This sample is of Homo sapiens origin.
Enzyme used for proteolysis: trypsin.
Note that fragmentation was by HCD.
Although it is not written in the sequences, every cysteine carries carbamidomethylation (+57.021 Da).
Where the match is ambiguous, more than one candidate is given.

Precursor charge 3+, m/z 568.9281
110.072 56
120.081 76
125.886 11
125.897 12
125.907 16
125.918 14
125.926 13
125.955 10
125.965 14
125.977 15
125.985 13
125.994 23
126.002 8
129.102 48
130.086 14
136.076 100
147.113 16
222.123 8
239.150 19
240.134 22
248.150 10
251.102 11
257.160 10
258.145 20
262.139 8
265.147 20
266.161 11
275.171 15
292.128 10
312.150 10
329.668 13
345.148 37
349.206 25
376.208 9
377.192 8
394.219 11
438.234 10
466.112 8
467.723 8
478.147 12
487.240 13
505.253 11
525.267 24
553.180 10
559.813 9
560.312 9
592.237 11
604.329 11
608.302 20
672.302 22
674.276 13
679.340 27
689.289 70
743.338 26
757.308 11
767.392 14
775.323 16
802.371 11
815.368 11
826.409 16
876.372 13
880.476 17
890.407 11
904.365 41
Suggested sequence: HKQYEEFAM(+15.99)SYQK
Confidence in the match: 99%
Formula: C76H109N19O24S | Theoretical neutral mass: 1703.7614 Da | Precursor mass error: +0.7 ppm | Matched intensity: 47% | From protein: Regulator of nonsense transcripts 2 (UPF2, Q9HAU5) | Protein positions: 396-408
Labelled peaks: 110.072 -> imm H; 120.081 -> imm F; 129.102 -> y1-H2O; 130.086 -> y1-NH3; 136.076 -> imm Y; 147.113 -> y1; 248.150 -> b2-H2O; 257.160 -> y2-H2O; 258.145 -> y2-NH3; 266.161 -> b2; 275.171 -> y2; 376.208 -> b3-H2O; 377.192 -> b3-NH3; 394.219 -> b3; 438.234 -> y3; 525.267 -> y4; 608.302 -> y5-CH4SO; 672.302 -> y5; 679.340 -> y6-CH4SO; 743.338 -> y6; 815.368 -> b6; 826.409 -> y7-CH4SO; 890.407 -> y7